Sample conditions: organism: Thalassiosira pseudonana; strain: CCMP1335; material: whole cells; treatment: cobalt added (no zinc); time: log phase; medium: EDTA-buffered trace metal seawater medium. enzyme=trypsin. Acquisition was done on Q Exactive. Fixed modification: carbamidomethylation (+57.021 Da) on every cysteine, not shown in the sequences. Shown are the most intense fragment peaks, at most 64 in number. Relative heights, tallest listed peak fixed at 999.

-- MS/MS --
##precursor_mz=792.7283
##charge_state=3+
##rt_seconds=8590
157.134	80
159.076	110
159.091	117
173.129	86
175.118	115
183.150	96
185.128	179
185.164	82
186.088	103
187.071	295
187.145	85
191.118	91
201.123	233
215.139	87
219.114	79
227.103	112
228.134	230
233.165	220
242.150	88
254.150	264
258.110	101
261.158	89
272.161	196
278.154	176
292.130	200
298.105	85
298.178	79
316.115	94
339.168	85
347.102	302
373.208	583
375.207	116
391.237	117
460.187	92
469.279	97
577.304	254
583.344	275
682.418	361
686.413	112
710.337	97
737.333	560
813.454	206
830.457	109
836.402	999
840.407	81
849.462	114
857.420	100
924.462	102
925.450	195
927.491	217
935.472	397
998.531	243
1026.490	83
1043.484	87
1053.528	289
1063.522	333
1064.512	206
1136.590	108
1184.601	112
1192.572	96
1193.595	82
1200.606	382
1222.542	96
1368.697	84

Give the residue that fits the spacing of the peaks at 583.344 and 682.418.
The gap comes to 99.074. The residue that fits is valine (V), residue mass 99.068.

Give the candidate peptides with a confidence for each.
1. APLSTIVMNAGEEGAVVCGELMK: 0.98

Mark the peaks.
278.154,y2
391.237,y3
577.304,y5
737.333,y6
836.402,y7
935.472,y8
1063.522,y10
1192.572,y11
583.344,b6
682.418,b7
813.454,b8
927.491,b9
998.531,b10
1184.601,b12
228.134,internal GAV
258.110,internal AGE
298.105,internal GEE-H2O
298.178,internal PLS
316.115,internal GEE
347.102,internal CGE
460.187,internal CGEL

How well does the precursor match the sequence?
That is an error of +4.0 ppm, since the calculated m/z is 792.7251.

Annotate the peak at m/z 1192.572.
At m/z 1192.572: y11, corresponding to the last 11 residues (EGAVVCGELMK), charge 1+.